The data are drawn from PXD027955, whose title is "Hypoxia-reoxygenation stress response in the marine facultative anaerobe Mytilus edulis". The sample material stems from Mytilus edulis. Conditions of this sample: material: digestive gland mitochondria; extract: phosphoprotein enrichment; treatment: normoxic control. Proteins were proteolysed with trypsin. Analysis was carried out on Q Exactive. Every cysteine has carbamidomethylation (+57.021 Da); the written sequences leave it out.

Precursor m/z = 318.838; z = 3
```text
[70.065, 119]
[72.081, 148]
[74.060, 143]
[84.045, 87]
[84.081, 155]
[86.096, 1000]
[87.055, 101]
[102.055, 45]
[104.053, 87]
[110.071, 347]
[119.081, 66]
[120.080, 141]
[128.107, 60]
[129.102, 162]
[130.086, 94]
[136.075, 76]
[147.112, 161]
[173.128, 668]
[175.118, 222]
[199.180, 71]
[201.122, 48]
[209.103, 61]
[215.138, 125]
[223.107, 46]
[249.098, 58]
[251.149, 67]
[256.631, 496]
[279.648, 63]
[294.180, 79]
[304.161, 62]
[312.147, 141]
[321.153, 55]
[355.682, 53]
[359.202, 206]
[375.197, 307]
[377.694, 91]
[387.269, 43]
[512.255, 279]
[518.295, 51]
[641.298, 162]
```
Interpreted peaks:
175.118,y1
304.161,y2
375.197,y3
512.255,y4
256.631,y4^2
641.298,y5
321.153,y5^2
377.694,y6^2
201.122,b2
312.147,y5-18^2
173.128,a2
209.103,int HA
84.045,immonium E-18
86.096,immonium L/I
102.055,immonium E
110.071,immonium H
Best match: SLLEHAER
Probability correct: 99%
Molecular formula: C40H67N13O14; Matched intensity: 63%; Bond coverage: 6 of 7; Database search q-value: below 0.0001; Organism: Mytilus edulis; Precursor neutral mass: 953.492 Da